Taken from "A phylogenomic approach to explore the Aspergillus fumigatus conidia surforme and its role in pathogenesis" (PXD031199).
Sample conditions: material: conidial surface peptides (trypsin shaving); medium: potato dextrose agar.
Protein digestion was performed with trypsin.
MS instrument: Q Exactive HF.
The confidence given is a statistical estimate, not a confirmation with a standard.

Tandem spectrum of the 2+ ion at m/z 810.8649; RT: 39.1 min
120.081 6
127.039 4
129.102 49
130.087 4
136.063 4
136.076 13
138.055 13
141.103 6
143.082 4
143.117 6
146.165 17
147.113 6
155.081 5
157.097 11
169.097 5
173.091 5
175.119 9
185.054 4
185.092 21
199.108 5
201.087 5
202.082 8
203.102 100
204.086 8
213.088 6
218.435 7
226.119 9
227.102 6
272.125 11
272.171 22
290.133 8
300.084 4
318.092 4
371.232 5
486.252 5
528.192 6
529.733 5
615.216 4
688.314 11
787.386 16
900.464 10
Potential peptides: {"KLEDSDVIDDSNSPS": "high"}
Calculated monoisotopic mass: 1619.7162 Da
Error: -0.6 ppm
Intensity explained: 44%
Neutral mass: 1619.715 Da
Fragment ions:
m/z 185.092: y2-18
m/z 202.082: internal SN
m/z 203.102: y2
m/z 272.125: y3-18
m/z 290.133: y3
m/z 300.084: internal DSD-18
m/z 318.092: internal DSD
m/z 371.232: b3
m/z 486.252: b4
m/z 688.314: b6
m/z 787.386: b7
m/z 900.464: b8